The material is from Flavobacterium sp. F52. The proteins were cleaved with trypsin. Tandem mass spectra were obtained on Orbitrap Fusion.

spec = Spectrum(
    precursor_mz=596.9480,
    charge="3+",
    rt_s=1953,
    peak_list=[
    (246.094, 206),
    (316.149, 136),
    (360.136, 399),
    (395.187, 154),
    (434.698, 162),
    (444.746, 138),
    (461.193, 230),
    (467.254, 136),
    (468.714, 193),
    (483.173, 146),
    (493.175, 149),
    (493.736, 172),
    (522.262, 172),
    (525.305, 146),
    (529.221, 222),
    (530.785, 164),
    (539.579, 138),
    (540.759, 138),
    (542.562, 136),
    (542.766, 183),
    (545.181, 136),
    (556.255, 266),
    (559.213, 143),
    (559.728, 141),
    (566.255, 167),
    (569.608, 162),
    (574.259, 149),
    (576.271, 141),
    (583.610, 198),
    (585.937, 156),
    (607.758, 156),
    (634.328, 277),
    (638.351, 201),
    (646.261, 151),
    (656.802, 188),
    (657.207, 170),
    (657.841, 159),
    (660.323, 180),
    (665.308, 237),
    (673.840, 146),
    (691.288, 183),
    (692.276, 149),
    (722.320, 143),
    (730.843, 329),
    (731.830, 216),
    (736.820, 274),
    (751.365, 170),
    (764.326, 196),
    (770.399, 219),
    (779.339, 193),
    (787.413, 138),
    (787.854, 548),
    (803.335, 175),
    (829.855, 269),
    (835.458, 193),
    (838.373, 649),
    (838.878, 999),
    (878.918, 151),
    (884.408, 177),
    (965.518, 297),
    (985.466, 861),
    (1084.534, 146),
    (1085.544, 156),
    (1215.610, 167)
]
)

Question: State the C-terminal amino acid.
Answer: K, lysine.

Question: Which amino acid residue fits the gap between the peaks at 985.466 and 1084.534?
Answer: The peaks are 99.068 apart, matching valine (V) with residue mass 99.068.

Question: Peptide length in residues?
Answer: It has 15 residues.

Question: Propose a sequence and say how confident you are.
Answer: ITNMNMVTDMDKFTK
Match confidence: very high

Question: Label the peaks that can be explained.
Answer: 316.149 -> int VTD, 542.766 -> y9++, 556.255 -> b5-H2O, 574.259 -> b5, 638.351 -> y5, 656.802 -> y11-NH3++, 665.308 -> y11++, 722.320 -> y12-NH3++, 730.843 -> y12++, 779.339 -> y13-NH3++, 787.854 -> y13++, 829.855 -> y14-NH3++, 838.373 -> y14++, 838.878 -> y14++ isotope, 884.408 -> y7, 985.466 -> y8, 1084.534 -> y9, 1085.544 -> y9 isotope

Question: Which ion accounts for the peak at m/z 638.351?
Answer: The peak at m/z 638.351 is the ion y5, which here means the last 5 residues (DKFTK), charge 1+.

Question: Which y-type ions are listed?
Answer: y5, y7, y8, y9, y11, y12, y13 and y14.

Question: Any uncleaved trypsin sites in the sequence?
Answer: 1; cleavage was missed after K12.